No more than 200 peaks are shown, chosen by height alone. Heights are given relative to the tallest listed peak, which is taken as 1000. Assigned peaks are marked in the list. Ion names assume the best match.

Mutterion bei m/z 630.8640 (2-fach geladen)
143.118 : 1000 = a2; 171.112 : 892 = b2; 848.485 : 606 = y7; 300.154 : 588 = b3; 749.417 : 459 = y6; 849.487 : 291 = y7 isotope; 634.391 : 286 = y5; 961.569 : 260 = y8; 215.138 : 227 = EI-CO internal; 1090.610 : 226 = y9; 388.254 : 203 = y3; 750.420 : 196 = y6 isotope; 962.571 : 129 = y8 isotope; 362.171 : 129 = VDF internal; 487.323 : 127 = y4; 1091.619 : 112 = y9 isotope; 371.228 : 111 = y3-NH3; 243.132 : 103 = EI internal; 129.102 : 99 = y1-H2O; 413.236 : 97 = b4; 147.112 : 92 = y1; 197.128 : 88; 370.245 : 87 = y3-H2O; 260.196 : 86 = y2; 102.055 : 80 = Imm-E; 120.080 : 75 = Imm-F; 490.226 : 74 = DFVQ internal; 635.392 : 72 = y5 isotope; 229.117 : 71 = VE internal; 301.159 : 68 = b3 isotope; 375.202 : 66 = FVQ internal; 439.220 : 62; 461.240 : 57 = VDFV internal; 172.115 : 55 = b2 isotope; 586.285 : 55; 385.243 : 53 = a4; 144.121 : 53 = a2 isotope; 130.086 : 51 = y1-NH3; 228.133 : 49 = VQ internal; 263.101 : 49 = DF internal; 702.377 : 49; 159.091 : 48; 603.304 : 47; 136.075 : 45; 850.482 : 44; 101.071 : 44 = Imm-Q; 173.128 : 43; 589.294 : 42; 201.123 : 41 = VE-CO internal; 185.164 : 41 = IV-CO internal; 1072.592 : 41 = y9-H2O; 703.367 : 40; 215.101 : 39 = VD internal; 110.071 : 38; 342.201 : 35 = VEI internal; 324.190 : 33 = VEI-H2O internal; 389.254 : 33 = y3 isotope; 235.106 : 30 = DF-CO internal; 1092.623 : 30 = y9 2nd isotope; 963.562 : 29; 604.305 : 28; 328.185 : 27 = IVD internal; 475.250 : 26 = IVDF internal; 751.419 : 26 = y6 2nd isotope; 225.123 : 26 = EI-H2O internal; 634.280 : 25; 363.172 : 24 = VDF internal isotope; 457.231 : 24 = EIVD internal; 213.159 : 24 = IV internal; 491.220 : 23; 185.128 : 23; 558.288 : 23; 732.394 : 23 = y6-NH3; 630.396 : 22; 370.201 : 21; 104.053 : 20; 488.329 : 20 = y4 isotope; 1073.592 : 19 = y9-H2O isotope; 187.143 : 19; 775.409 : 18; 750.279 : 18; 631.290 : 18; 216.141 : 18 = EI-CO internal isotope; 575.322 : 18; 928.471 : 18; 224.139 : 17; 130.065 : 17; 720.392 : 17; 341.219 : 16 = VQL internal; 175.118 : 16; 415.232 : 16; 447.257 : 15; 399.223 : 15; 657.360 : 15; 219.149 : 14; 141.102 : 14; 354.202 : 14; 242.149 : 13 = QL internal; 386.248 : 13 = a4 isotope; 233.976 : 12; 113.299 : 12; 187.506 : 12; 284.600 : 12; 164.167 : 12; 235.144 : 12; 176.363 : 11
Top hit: AVEIVDFVQLK
Reliability: 99%
Chemical formula: C59H97N13O17
Protein match: Non-homologous end joining protein Ku (ku, A0ABN3Z7J4)
Residues: 90-100
Order not shown by the fragments: A1-V2

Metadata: The specimen is from Bacillus atrophaeus ATCC 9372. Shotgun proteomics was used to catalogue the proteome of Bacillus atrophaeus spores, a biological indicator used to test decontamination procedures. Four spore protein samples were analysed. Proteolytic enzyme: trypsin. Spectra from Q Exactive HF.